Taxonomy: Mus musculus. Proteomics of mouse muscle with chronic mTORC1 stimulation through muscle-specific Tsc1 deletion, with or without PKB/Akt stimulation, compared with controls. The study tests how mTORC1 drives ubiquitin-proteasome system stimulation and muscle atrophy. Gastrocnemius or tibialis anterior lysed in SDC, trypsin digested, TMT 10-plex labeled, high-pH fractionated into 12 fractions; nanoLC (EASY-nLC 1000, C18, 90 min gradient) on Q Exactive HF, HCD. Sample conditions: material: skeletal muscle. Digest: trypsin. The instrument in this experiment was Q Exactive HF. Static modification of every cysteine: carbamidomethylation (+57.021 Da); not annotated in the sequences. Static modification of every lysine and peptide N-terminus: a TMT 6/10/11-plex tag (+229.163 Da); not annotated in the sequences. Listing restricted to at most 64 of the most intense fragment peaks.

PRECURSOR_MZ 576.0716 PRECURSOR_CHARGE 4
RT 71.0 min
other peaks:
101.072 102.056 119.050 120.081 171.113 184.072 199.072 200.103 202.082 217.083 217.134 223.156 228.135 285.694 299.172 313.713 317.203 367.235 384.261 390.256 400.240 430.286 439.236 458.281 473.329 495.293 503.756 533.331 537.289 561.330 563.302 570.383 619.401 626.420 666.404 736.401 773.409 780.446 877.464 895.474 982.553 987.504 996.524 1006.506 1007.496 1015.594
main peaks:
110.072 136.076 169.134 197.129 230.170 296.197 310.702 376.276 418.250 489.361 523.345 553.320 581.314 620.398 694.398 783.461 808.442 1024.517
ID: STYLNSEPVVAQYPFK
Estimated probability: 0.99
Error: +5.0 ppm
Share of listed intensity explained: 84%
Bonds covered: 12 of 15
From protein: Titin (Ttn, A2ASS6)
Protein positions: 24113-24128
Measured neutral mass: 2300.257 Da
Stretches of unproven order: P8-V10, A11-Q12
Annotated peaks: y(1) (376.28) | y(2) (523.35) | y(3) (620.40) | y(3)²⁺ (310.70) | y(4) (783.46) | y(6) (982.55) | b(1) (317.20) | b(2) (418.25) | b(3) (581.31) | b(4) (694.40) | b(5) (808.44) | b(6) (895.47) | b(7) (1024.52) | b(2)-H2O (400.24) | b(3)-H2O (563.30) | b(6)-H2O (877.46) | b(7)-H2O (1006.51) | b(7)-NH3 (1007.50) | a(2) (390.26) | a(3) (553.32) | a(4) (666.40) | a(5) (780.45) | a(7) (996.52) | int(PV-CO) (169.13) | int(VA) (171.11) | int(NS-H2O) (184.07) | int(PV) (197.13) | int(SE-H2O) (199.07) | int(AQ) (200.10) | int(NS) (202.08) | int(SE) (217.08) | int(LN) (228.14) | int(PVV) (296.20) | int(VAQ) (299.17) | int(PVVA) (367.24) | int(PVVAQ) (495.29) | imm Q (101.07) | imm E (102.06) | imm F (120.08) | imm Y (136.08) | tag ion (230.17)